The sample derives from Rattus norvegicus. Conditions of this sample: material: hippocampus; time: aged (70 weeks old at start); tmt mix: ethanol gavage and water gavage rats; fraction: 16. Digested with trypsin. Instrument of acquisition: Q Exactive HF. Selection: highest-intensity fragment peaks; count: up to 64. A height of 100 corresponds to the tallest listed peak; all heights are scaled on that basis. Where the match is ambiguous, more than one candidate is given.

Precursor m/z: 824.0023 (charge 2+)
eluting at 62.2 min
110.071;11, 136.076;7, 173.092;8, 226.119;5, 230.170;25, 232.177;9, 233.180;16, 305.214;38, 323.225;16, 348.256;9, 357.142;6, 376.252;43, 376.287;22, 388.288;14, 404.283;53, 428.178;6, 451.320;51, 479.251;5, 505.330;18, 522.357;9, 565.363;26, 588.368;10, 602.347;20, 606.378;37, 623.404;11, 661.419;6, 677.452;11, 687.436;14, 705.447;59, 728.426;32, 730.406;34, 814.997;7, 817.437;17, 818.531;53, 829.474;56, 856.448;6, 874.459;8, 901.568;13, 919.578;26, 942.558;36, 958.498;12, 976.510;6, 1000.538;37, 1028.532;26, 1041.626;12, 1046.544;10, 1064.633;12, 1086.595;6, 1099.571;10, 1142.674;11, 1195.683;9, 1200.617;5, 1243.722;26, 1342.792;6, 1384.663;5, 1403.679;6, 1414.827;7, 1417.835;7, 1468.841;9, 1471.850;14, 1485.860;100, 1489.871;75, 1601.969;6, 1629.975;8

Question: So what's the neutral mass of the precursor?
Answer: Evaluating 2 × (m/z − 1.00728) gives 1645.990 Da.

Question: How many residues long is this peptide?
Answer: 9 residues in total.

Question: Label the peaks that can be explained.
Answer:
  451.320 y1
  565.363 y2
  728.426 y3
  829.474 y4
  942.558 y5
  1041.626 y6
  1142.674 y7
  1243.722 y8
  404.283 b1
  505.330 b2
  606.378 b3
  705.447 b4
  818.531 b5
  919.578 b6
  588.368 b3-H2O
  687.436 b4-H2O
  901.568 b6-H2O
  1064.633 b7-H2O
  376.287 a1
  677.452 a4
  814.997 precursor-H2O^2
  136.076 immonium Y
  305.214 tag ion

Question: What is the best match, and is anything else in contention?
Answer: {"(+304.21)-VTTVITYNK(+304.21)": "99%"}

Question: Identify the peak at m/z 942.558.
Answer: m/z 942.558 represents y5, namely the last 5 residues (ITYNK), charge 1+.

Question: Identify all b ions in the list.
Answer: b1, b2, b3, b4, b5 and b6.

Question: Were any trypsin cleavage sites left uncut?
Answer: None present.